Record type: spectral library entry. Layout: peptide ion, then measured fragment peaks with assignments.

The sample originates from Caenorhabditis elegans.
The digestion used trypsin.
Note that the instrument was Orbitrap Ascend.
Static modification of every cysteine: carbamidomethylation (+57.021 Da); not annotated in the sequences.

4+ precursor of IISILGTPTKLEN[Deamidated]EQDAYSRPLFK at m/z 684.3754
129.102: 0.05 "y1-H2O"
147.113: 0.04 "y1"
173.128: 0.22 "internal-IS-CO"
199.180: 0.69 "a2"
201.123: 0.14 "internal-IS"
227.175: 0.27 "b2"
296.197: 0.13 "b3-H2O"
314.207: 0.13 "b3"
409.281: 0.06 "b4-H2O"
427.293: 0.04 "b4"
491.279: 0.04 "y8 2+"
491.781: 0.04 "y8 2+ 13C"
679.685: 0.14 "y17 3+"
680.123: 0.06 "p-NH3 4+"
713.369: 0.05 "y18 3+"
726.371: 0.08
732.375: 0.20 "y19 3+"
734.858: 0.05 "y12 2+"
747.452: 0.06 "y6"
764.067: 0.06
770.069: 0.36 "y20 3+"
807.765: 0.07 "y21 3+"
830.772: 0.10
836.445: 0.07
836.775: 1.00 "y22 3+"
855.925: 0.05 "y14 2+"
874.471: 0.09 "y23 3+"
910.516: 0.08 "y7"
959.509: 0.04
981.553: 0.06 "y8"
1010.514: 0.06 "y17-NH3 2+"
1018.525: 0.05
1019.024: 0.28 "y17 2+"
1089.053: 0.04 "y19-H2O 2+"
1096.578: 0.08 "y9"
1097.574: 0.08 "y9 13C"
1098.060: 0.17 "y19 2+"
1154.599: 0.15 "y20 2+"
1224.636: 0.04 "y10"
1468.707: 0.04 "y12"
Confidence in the match: 90%
Also possible: IISILGTPTKLENEQ[Deamidated]DAYSRPLFK 5%

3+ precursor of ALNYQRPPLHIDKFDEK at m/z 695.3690
110.071: 0.10 "H immonium"
129.102: 0.16 "y1-H2O"
143.482: 0.08
147.113: 0.14 "y1"
157.133: 0.56 "a2"
185.128: 0.24 "b2"
258.145: 0.28 "y2-H2O"
276.155: 0.34 "y2"
299.171: 0.17 "b3"
516.261: 0.13 "y8 2+"
538.250: 0.07 "y4"
595.825: 0.22 "b10 2+"
633.995: 0.22 "y15 3+"
634.330: 0.35 "y15 3+ 13C"
666.346: 0.17 "y5"
669.855: 0.08 "y11 2+"
671.691: 0.20 "y16 3+"
689.366: 0.21 "p-H2O 3+"
689.698: 0.40 "p-NH3 3+"
709.880: 0.11 "b12 2+"
746.395: 0.15 "b6"
747.907: 0.11 "y12 2+"
781.370: 0.20 "y6"
803.426: 0.12 "y13-NH3 2+"
811.935: 0.19 "y13 2+"
812.917: 0.19
869.457: 0.09
877.438: 0.10 "y7-NH3"
893.467: 0.44 "y14 2+"
896.963: 0.09
904.975: 0.83 "b15 2+"
941.485: 0.13 "y15-H2O 2+"
941.983: 0.20 "y15-NH3 2+"
950.489: 1.00 "y15 2+"
956.478: 0.09
969.500: 0.11 "b16 2+"
978.509: 0.08
1025.585: 0.08 "a9"
1031.514: 0.11 "y8"
1053.583: 0.22 "b9"
Confidence in the match: 99%